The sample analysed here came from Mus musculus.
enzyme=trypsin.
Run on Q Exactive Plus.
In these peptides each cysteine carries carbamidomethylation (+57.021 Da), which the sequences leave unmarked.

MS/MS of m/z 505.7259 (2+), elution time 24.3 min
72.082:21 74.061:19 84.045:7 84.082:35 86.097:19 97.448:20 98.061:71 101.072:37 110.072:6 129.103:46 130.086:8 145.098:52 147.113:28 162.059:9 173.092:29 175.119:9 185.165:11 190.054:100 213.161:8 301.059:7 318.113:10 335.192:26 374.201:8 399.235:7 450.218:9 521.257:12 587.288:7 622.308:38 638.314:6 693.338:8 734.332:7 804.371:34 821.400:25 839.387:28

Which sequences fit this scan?
[+42.0106]-M[+15.9949]QATADSTK
Confidence: confident

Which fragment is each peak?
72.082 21 n/a
74.061 19 imm T
84.045 7 imm Q-NH3
84.082 35 imm K-NH3
86.097 19 n/a
97.448 20 n/a
98.061 71 n/a
101.072 37 imm Q
110.072 6 n/a
129.103 46 y1-H2O+
130.086 8 y1-NH3+
145.098 52 AT-CO internal
147.113 28 y1+
162.059 9 a1+
173.092 29 AT internal
175.119 9 n/a
185.165 11 n/a
190.054 100 b1+
213.161 8 n/a
301.059 7 n/a
318.113 10 b2+
335.192 26 y3+
374.201 8 n/a
399.235 7 n/a
450.218 9 y4+
521.257 12 y5+
587.288 7 n/a
622.308 38 y6+
638.314 6 n/a
693.338 8 y7+
734.332 7 n/a
804.371 34 y8-NH3+
821.400 25 y8+
839.387 28 n/a